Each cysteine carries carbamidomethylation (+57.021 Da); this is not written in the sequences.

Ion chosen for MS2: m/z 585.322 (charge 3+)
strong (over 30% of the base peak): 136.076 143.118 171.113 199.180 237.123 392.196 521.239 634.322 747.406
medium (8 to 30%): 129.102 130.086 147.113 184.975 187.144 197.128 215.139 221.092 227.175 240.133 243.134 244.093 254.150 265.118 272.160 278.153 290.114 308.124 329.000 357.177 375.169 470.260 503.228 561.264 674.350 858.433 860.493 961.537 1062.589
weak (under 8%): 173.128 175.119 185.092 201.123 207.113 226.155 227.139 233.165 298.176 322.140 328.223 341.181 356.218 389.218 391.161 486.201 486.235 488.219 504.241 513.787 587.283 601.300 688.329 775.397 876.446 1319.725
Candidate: GLTYGSLTTIIIENMK, 99%
Explained intensity: 87%
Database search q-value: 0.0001
Source protein: DAK2 domain fusion protein YloV (RIL182_01854, C7G7M6)
Location: 299-314
Measured neutral mass: 1752.944 Da
Order not fixed by the main ion series: G1-L2, G5-L7
What each peak is: 129.102 [y1-H2O] | 130.086 [y1-NH3] | 136.076 [imm(Y)] | 143.118 [a2] | 147.113 [y1] | 171.113 [b2] | 173.128 [SL-CO internal] | 187.144 [LT-CO internal] | 197.128 [LT-H2O internal] | 199.180 [II-CO internal] | 201.123 [SL internal] | 215.139 [LT internal] | 221.092 [YG internal] | 227.175 [II internal] | 237.123 [TY-CO internal] | 243.134 [IE internal] | 244.093 [EN internal] | 254.150 [b3-H2O] | 265.118 [TY internal] | 272.160 [b3] | 278.153 [y2] | 290.114 [YGS-H2O internal] | 308.124 [YGS internal] | 322.140 [TYG internal] | 328.223 [TII internal] | 356.218 [IIE internal] | 357.177 [IEN internal] | 375.169 [y3-NH3] | 392.196 [y3] | 470.260 [IIEN internal] | 488.219 [IENM internal] | 503.228 [y4-H2O] | 521.239 [y4] | 561.264 [b6-H2O] | 634.322 [y5] | 674.350 [b7-H2O] | 747.406 [y6] | 775.397 [b8-H2O] | 860.493 [y7] | 876.446 [b9-H2O] | 961.537 [y8] | 1062.589 [y9] | 1319.725 [y12]

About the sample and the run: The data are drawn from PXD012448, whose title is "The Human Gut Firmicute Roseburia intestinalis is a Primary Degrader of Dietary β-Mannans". The origin of the sample is Roseburia intestinalis L1-82. Mid-exponential cultures; bead-beating lysis, TCA precipitation, SDS-PAGE cut into five slices, in-gel tryptic digestion, C18 ZipTip desalting; nanoLC-MS/MS on Q Exactive; MaxQuant label-free quantification. Conditions of this sample: strain: L1-82; genome: PRJNA30005; medium: YCFA with 0.5% glucose; time: mid-exponential phase. The proteins underwent trypsin digestion. Mass spectrometer: Q Exactive. Fragmentation method: HCD.